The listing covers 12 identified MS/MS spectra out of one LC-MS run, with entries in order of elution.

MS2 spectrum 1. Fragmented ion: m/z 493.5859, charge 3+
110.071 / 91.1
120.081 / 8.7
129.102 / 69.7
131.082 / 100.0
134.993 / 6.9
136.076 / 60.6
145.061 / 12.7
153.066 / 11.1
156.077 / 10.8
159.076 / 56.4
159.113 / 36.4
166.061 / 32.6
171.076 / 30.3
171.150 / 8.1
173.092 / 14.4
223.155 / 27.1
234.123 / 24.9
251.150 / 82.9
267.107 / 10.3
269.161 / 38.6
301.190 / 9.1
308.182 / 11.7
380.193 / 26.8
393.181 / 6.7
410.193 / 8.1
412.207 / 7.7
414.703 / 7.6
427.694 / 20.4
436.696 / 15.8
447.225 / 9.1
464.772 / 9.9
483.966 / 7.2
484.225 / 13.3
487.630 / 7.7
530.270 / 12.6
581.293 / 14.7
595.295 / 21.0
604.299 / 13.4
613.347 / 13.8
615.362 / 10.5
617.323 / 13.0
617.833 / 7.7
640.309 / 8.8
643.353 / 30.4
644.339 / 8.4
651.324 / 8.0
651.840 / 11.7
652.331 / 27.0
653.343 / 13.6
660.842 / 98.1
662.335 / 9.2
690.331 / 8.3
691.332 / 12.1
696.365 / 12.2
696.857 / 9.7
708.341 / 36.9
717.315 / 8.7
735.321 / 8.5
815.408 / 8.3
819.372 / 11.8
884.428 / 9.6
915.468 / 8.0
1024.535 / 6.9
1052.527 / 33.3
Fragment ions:
269.161 → y2 +HL
651.324 → y6
708.341 → y7 +G
617.323 → y12 2+
660.842 → y13 2+ +S
696.365 → y14 2+ +A
159.076 → b2 +SA
530.270 → b6
643.353 → b7 +I
251.150 → y2-H2O
690.331 → y7-H2O
819.372 → y8-NH3
410.193 → y8-NH3 2+
651.840 → y13-H2O 2+
652.331 → y13-NH3 2+
131.082 → a2
145.061 → int SG
110.071 → imm(H)
Best hit: SASGRAIQGGTSHHL
Assignment confidence: confident
Runners-up: nothing close
Modifications: none; Residues the ladder does not order: G4-A6, G10-H13, H14-L15

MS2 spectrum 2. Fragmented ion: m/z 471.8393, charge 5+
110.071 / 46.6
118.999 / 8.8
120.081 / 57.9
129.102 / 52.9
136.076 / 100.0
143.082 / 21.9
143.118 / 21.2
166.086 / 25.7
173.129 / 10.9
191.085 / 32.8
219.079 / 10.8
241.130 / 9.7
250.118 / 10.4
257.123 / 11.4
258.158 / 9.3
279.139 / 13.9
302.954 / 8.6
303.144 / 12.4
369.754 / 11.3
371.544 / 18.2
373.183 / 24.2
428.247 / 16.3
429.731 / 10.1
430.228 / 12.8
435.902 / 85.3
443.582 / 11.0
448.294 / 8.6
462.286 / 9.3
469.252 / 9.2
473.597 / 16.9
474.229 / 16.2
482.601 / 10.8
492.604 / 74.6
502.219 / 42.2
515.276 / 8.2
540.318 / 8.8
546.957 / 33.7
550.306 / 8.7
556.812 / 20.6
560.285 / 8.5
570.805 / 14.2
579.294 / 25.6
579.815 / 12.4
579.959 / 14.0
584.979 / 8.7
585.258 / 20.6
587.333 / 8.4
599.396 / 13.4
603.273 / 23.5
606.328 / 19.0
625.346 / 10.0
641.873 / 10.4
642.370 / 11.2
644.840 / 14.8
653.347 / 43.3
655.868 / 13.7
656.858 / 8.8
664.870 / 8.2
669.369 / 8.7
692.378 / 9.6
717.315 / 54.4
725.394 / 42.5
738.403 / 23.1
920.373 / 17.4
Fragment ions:
166.086 → y1 +F
303.144 → y2 +H
653.347 → y11 2+
435.902 → y11 3+
473.597 → y12 3+ +I
738.403 → y13 2+ +G
492.604 → y13 3+
546.957 → y14 3+ +Y
584.979 → y15 3+ +N
258.158 → b2 +TR
373.183 → b3 +D
603.273 → b5 +ET
717.315 → b6 +N
644.840 → y11-NH3 2+
241.130 → b2-NH3
585.258 → b5-H2O
920.373 → b8-NH3
110.071 → imm(H)
120.081 → imm(F)
136.076 → imm(Y)
Best hit: TRDETNYGIPQRALRGHSHF
Assignment confidence: confident
Runners-up: nothing close
Modifications: none; Residues the ladder does not order: T1-R2, E4-T5, P10-S18

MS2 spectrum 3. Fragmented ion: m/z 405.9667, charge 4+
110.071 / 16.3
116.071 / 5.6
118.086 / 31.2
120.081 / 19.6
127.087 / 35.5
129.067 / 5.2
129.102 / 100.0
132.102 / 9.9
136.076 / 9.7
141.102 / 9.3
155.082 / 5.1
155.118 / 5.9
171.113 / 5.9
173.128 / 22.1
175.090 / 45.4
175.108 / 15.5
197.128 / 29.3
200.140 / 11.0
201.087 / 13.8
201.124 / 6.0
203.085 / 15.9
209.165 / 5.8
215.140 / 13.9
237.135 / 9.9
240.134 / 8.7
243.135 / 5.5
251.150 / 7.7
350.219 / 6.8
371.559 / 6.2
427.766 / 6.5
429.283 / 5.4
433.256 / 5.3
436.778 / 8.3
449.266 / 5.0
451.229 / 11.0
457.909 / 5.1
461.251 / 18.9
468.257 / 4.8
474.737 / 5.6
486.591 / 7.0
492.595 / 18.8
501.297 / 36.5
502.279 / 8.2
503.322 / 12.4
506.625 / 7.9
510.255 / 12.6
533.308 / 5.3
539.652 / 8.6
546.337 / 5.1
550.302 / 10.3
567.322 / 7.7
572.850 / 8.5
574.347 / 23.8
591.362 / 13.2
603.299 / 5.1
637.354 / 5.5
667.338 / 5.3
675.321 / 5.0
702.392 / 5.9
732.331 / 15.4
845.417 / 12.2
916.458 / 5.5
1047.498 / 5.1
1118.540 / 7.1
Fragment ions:
118.086 → y1 +V
175.108 → y2 +G
503.322 → y5 +KSI
574.347 → y6 +A
203.085 → b2 +AM
1047.498 → b10
1118.540 → b11 +A
667.338 → b13 2+ +KS
175.090 → a2
Best hit: AMEKCKDAGLAKSIGV
Assignment confidence: probable
Runners-up: nothing close
Modifications: none; Residues the ladder does not order: A1-M2, E3-L10, K12-S13

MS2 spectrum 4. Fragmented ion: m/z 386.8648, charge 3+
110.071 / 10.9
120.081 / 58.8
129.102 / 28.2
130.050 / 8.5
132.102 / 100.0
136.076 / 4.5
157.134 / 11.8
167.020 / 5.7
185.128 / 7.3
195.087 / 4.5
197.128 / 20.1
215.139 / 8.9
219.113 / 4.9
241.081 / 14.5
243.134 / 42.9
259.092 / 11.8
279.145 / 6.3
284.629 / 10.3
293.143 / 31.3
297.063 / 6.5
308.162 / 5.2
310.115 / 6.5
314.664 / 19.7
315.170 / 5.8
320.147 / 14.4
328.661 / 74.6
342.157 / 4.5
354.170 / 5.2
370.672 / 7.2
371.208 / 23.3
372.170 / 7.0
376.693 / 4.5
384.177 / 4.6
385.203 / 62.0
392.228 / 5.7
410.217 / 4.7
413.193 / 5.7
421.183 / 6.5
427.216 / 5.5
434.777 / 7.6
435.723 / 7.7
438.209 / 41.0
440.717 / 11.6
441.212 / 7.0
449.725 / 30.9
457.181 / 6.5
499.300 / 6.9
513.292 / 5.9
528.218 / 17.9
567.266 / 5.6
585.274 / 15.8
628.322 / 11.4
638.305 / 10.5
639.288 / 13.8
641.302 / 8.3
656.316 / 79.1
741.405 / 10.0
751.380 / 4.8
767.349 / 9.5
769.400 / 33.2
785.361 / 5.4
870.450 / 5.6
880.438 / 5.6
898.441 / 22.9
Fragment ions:
132.102 → y1 +L
438.209 → b4
585.274 → b5 +F
293.143 → b5 2+
656.316 → b6 +A
328.661 → b6 2+
769.400 → b7 +L
385.203 → b7 2+
898.441 → b8 +E
449.725 → b8 2+
243.134 → y2-H2O
421.183 → b4-NH3
567.266 → b5-H2O
284.629 → b5-NH3 2+
638.305 → b6-H2O
639.288 → b6-NH3
320.147 → b6-NH3 2+
376.693 → b7-NH3 2+
880.438 → b8-H2O
440.717 → b8-H2O 2+
441.212 → b8-NH3 2+
410.217 → a4
628.322 → a6
741.405 → a7
870.450 → a8
157.134 → int AL-CO
185.128 → int AL
195.087 → int GH
219.113 → int FA
241.081 → int EE-H2O
259.092 → int EE
310.115 → int DGH
342.157 → int GHF
413.193 → int GHFA
457.181 → int DGHF
110.071 → imm(H)
120.081 → imm(F)
Best hit: KDGHFALEEL
Assignment confidence: confident
Runners-up: nothing close
Modifications: none; Residues the ladder does not order: K1-H4

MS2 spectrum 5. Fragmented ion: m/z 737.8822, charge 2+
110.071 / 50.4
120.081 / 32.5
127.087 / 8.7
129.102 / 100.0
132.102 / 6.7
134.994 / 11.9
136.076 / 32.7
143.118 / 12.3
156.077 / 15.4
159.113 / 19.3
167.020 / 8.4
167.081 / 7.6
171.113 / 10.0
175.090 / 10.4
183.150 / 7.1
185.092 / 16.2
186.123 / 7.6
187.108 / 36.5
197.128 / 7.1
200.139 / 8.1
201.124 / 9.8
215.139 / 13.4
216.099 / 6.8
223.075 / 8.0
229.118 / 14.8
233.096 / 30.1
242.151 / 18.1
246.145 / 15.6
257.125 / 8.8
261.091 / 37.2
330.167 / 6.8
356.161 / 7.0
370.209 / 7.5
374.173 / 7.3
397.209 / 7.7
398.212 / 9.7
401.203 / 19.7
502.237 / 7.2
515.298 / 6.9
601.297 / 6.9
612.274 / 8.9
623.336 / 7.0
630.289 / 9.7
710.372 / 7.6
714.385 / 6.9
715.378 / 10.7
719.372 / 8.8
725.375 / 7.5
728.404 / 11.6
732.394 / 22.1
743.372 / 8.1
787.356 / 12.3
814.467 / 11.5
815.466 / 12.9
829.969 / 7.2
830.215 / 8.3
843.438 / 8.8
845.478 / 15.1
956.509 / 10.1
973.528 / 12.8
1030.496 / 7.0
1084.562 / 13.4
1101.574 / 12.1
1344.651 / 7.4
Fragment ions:
132.102 → y1 +L
246.145 → y2 +N
732.394 → y7
845.478 → y8 +I
973.528 → y9 +Q
261.091 → b2 +EM
374.173 → b3 +I
502.237 → b4 +Q
630.289 → b5 +Q
743.372 → b6 +I
1101.574 → b9 +KET
229.118 → y2-NH3
714.385 → y7-H2O
956.509 → y9-NH3
1084.562 → y10-NH3
356.161 → b3-H2O
612.274 → b5-H2O
725.375 → b6-H2O
233.096 → a2
715.378 → a6
370.209 → int IQQ
Best hit: EMIQQIKETGANL
Assignment confidence: confident
Runners-up: nothing close
Modifications: none; Residues the ladder does not order: E1-M2, K7-T9, G10-A11

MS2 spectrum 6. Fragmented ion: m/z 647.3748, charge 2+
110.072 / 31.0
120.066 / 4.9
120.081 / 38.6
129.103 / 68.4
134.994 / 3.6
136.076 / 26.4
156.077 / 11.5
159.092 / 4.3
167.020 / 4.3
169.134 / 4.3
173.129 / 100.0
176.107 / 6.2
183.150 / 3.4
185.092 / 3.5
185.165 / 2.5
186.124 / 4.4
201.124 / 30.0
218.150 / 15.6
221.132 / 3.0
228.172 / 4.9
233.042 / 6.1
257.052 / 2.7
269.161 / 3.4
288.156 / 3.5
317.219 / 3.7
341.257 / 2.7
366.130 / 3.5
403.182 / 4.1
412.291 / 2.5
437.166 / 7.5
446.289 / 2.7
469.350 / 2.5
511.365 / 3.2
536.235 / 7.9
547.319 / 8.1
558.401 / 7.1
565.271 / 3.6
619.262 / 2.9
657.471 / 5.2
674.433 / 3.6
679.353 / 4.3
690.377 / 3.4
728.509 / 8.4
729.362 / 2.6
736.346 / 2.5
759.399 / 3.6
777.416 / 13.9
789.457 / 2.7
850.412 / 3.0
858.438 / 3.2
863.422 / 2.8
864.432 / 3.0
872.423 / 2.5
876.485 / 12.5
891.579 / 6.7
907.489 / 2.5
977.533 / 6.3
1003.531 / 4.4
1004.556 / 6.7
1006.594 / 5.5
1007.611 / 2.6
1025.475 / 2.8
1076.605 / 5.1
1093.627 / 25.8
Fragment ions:
218.150 → y2 +KA
317.219 → y3 +V
558.401 → y5 +KI
657.471 → y6 +V
728.509 → y7 +A
891.579 → y8 +Y
446.289 → y8 2+
1006.594 → y9 +D
1093.627 → y10 +S
547.319 → y10 2+
201.124 → b2 +SI
288.156 → b3 +S
403.182 → b4 +D
736.346 → b7 +YAV
977.533 → b9 +KI
1076.605 → b10 +V
412.291 → y4-H2O
173.129 → a2
228.172 → int VK
341.257 → int VKI
366.130 → int SDY
437.166 → int SDYA
469.350 → int KIVK
136.076 → imm(Y)
Best hit: SISDYAVKIVKA
Assignment confidence: confident
Runners-up: nothing close
Modifications: none; Residues the ladder does not order: S1-I2, K8-I9, K11-A12

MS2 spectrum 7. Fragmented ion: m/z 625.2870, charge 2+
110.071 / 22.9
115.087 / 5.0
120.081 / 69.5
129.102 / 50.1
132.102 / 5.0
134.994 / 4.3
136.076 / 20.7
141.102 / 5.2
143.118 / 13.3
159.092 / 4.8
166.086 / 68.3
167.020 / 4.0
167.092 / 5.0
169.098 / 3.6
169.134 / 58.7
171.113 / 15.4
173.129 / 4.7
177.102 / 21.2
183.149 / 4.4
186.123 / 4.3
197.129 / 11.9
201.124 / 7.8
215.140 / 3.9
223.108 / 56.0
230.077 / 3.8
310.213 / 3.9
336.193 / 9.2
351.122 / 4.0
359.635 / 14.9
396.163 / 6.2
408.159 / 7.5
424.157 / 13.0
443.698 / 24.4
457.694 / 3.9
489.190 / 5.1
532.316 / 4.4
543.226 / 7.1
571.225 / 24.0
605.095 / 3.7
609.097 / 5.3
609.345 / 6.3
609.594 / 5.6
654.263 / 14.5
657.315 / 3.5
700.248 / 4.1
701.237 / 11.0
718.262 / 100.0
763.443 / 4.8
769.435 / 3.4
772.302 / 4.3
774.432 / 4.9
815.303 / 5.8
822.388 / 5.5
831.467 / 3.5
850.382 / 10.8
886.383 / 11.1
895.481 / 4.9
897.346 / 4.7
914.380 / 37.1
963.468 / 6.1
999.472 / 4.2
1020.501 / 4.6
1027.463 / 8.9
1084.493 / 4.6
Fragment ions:
166.086 → y1 +F
223.108 → y2 +G
336.193 → y3 +L
532.316 → y5 +PV
963.468 → y8 +HFM[Oxidation]
1020.501 → y9 +G
230.077 → b2 +ND
424.157 → b4 +GH
571.225 → b5 +F
718.262 → b6 +M[Oxidation]
359.635 → b6 2+
815.303 → b7 +P
408.159 → b7 2+
914.380 → b8 +V
457.694 → b8 2+
1027.463 → b9 +L
1084.493 → b10 +G
654.263 → b6-CH4SO
700.248 → b6-H2O
701.237 → b6-NH3
351.122 → b6-NH3 2+
850.382 → b8-CH4SO
897.346 → b8-NH3
396.163 → a4
886.383 → a8
999.472 → a9
143.118 → int LG-CO
169.134 → int PV-CO
171.113 → int LG
197.129 → int PV
310.213 → int PVL
489.190 → int GHFM[Oxidation]
110.071 → imm(H)
120.081 → imm(F)
167.092 → y1 13C
Best hit: NDGHFM[Oxidation]PVLGF
Assignment confidence: confident
Runners-up: nothing close
Modifications: oxidation on M6; Residues the ladder does not order: N1-D2

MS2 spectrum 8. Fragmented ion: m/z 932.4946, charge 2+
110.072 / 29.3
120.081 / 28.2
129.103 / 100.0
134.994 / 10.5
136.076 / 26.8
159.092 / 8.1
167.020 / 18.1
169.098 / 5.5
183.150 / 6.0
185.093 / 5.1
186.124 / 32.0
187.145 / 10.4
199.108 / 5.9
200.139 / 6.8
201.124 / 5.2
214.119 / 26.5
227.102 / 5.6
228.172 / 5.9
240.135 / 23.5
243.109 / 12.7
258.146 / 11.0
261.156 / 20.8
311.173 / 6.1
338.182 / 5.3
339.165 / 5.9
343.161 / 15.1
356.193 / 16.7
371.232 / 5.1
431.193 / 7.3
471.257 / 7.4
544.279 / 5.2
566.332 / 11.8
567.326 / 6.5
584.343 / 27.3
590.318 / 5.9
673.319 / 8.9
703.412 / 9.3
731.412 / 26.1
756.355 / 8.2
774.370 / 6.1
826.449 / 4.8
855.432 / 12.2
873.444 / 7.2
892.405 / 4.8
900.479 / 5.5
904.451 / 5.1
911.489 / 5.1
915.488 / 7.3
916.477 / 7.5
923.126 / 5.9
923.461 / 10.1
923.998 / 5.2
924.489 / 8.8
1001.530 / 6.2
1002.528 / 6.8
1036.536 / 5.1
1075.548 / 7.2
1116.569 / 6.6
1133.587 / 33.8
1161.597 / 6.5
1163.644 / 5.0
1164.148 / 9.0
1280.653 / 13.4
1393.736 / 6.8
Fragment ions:
261.156 → y2 +KN
590.318 → y5 +ETV
1036.536 → y9
1133.587 → y10 +P
1280.653 → y11 +F
1393.736 → y12 +L
214.119 → b2 +NV
343.161 → b3 +E
471.257 → b4 +K
584.343 → b5 +L
731.412 → b6 +F
1161.597 → b10
1116.569 → y10-NH3
566.332 → b5-H2O
186.124 → a2
703.412 → a6
923.998 → precursor-NH3 2+
371.232 → int EKL
431.193 → int PGFE
544.279 → int PGFEI
673.319 → int PGFEIE
120.081 → imm(F)
Best hit: NVEKLFPGFEIETVKN
Assignment confidence: confident
Runners-up: nothing close
Modifications: none; Residues the ladder does not order: N1-V2, G8-E10, E12-V14, K15-N16

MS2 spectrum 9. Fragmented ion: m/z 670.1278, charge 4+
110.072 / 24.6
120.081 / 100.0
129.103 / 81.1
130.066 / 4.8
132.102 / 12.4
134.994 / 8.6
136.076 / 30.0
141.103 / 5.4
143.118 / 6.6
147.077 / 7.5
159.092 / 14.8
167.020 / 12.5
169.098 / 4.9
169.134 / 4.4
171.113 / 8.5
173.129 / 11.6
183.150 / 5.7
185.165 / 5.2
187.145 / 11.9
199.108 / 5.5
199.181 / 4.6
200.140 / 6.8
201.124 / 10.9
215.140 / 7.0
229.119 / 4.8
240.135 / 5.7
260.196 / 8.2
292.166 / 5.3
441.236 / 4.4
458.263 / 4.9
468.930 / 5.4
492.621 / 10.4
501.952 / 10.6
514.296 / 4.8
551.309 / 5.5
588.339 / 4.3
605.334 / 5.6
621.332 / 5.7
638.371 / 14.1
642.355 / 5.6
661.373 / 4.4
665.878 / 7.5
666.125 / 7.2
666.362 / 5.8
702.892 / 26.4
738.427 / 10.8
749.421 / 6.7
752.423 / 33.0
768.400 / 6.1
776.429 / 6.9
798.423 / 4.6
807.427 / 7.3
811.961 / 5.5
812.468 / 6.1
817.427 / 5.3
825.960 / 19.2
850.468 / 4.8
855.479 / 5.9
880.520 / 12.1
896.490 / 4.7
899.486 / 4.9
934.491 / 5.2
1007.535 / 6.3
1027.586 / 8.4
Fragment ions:
132.102 → y1 +L
260.196 → y2 +K
880.520 → y7
1027.586 → y8 +F
514.296 → y8 2+
638.371 → b10 2+
702.892 → b11 2+ +E
468.930 → b11 3+
752.423 → b12 2+ +V
501.952 → b12 3+
825.960 → b13 2+ +F
899.486 → b14 2+ +F
1007.535 → b16 2+ +SE
807.427 → y13-NH3 2+
934.491 → b15-NH3 2+
665.878 → precursor-NH3 4+
201.124 → int LD-CO
229.119 → int LD
292.166 → int YK
458.263 → int SEKI
110.072 → imm(H)
120.081 → imm(F)
136.076 → imm(Y)
666.125 → precursor-NH3 4+ 13C
Best hit: ERRNIHKLLDEVFFSEKIYKL
Assignment confidence: probable
Runners-up: nothing close
Modifications: none; Residues the ladder does not order: E1-D10, S15-E16, K17-Y19

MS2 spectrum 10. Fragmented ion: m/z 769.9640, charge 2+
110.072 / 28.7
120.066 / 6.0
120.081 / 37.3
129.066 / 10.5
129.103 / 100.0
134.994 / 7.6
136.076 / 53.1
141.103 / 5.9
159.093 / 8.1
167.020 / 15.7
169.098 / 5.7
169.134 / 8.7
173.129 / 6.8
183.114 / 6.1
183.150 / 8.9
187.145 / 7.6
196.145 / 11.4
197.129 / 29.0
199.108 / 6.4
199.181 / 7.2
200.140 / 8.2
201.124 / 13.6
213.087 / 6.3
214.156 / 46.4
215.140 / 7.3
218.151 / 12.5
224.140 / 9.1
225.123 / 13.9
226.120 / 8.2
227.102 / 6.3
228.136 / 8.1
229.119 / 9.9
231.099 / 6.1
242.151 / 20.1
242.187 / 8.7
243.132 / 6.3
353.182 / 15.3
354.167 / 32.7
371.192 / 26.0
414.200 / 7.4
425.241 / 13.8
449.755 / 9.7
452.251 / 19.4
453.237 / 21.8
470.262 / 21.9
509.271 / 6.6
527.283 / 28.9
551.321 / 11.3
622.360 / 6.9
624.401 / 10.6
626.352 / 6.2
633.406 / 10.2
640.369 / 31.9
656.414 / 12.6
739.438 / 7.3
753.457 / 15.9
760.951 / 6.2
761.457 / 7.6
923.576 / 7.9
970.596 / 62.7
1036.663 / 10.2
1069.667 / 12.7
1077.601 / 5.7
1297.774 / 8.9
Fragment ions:
218.151 → y2 +KA
970.596 → y10
1069.667 → y11 +V
1297.774 → y13 +EV
242.151 → b2 +QI
371.192 → b3 +E
470.262 → b4 +V
200.140 → y2-H2O
201.124 → y2-NH3
224.140 → b2-H2O
225.123 → b2-NH3
353.182 → b3-H2O
354.167 → b3-NH3
452.251 → b4-H2O
453.237 → b4-NH3
551.321 → b5-H2O
1077.601 → b11-H2O
214.156 → a2
760.951 → precursor-H2O 2+
761.457 → precursor-NH3 2+
414.200 → int PSASA
425.241 → int EVVP
527.283 → int PSASAL
Best hit: QIEVVPSASALIIKA
Assignment confidence: probable
Runners-up: nothing close
Modifications: none; Residues the ladder does not order: Q1-I2, P6-I13, K14-A15

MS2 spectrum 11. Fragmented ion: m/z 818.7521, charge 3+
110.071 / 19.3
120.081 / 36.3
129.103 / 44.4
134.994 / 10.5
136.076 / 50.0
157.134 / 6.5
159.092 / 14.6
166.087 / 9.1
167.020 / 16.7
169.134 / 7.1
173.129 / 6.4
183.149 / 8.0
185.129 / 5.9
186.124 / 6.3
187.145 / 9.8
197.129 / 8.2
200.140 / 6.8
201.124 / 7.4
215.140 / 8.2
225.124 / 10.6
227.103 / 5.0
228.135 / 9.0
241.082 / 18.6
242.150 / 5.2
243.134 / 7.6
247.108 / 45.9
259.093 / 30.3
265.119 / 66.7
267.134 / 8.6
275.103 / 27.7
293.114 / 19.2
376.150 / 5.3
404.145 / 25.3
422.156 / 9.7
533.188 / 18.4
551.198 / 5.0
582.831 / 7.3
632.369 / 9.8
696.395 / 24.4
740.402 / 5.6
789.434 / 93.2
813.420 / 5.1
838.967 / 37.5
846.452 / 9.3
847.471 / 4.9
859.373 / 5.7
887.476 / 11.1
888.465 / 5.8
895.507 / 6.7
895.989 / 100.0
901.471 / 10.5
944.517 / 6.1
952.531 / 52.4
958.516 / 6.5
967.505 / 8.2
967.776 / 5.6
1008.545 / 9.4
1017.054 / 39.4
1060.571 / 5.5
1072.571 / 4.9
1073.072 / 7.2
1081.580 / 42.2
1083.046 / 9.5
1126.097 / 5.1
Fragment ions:
582.831 → y10 2+
632.369 → y11 2+ +V
696.395 → y12 2+ +Q
789.434 → y13 2+ +W
838.967 → y14 2+ +V
895.989 → y15 2+ +N
952.531 → y16 2+ +L
1017.054 → y17 2+ +E
1081.580 → y18 2+ +E
293.114 → b2 +EY
422.156 → b3 +E
551.198 → b4 +E
887.476 → y15-NH3 2+
1008.545 → y17-NH3 2+
1072.571 → y18-H2O 2+
275.103 → b2-H2O
404.145 → b3-H2O
533.188 → b4-H2O
265.119 → a2
187.145 → int IT-CO
197.129 → int IT-H2O
200.140 → int LN-CO
215.140 → int IT
225.124 → int EL-H2O
228.135 → int LN
241.082 → int EE-H2O
243.134 → int EL
259.093 → int EE
120.081 → imm(F)
136.076 → imm(Y)
159.092 → imm(W)
1073.072 → y18-H2O 2+ 13C
Best hit: EYEELNVWQVNASRTRITFV
Assignment confidence: probable
Runners-up: nothing close
Modifications: none; Residues the ladder does not order: E1-Y2, N11-V20

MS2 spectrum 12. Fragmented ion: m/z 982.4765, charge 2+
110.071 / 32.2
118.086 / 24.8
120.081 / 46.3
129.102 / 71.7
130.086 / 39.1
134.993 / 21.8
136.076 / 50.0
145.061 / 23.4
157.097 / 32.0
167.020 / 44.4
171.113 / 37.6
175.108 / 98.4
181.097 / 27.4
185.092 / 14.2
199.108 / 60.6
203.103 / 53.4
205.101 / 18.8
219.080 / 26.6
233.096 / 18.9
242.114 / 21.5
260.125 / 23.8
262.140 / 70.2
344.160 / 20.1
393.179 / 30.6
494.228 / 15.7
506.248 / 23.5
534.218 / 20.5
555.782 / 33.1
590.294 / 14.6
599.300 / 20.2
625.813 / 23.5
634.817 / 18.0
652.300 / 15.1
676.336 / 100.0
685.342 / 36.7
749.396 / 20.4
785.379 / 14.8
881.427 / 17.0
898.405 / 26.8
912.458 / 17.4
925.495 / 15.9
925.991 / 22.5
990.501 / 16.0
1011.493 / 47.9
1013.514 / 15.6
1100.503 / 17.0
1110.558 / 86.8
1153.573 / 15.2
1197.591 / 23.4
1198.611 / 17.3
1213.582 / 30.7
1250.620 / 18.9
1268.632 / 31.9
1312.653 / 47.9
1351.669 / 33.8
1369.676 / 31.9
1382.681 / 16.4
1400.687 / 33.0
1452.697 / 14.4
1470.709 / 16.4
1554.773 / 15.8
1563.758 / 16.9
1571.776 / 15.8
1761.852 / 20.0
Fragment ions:
199.108 → b2 +PT
534.218 → b5 +YGD
898.405 → b8 +LNH
1011.493 → b9 +L
506.248 → b9 2+
1110.558 → b10 +V
555.782 → b10 2+
1197.591 → b11 +S
599.300 → b11 2+
1268.632 → b12 +A
634.817 → b12 2+
1369.676 → b13 +T
685.342 → b13 2+
203.103 → y2-H2O
181.097 → b2-H2O
344.160 → b3-H2O
590.294 → b11-H2O 2+
1250.620 → b12-H2O
625.813 → b12-H2O 2+
1351.669 → b13-H2O
676.336 → b13-H2O 2+
785.379 → b15-H2O 2+
171.113 → a2
129.102 → int GV-CO
145.061 → int SG
157.097 → int GV
205.101 → int TM-CO
219.080 → int MS
233.096 → int TM
242.114 → int SAT-H2O
260.125 → int SAT
110.071 → imm(H)
136.076 → imm(Y)
Best hit: PTYGDLNHLVSATMSGVTT
Assignment confidence: probable
Runners-up: nothing close
Modifications: none; Residues the ladder does not order: P1-T2, Y3-D5, L6-H8, M14-T19

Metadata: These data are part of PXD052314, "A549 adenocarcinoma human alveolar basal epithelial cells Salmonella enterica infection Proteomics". Species in the dataset: Escherichia coli and Homo sapiens. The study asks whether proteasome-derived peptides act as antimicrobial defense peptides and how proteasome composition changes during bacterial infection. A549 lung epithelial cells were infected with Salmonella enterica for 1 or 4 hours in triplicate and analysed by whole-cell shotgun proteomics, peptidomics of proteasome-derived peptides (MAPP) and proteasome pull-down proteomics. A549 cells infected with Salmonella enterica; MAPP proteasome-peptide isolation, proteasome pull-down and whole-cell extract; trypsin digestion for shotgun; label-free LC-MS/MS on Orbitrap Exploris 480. Sample details: strain: A549; material: cells. Sample preparation did not include digestion with a protease. Run on Orbitrap Exploris 480, fragmented with HCD.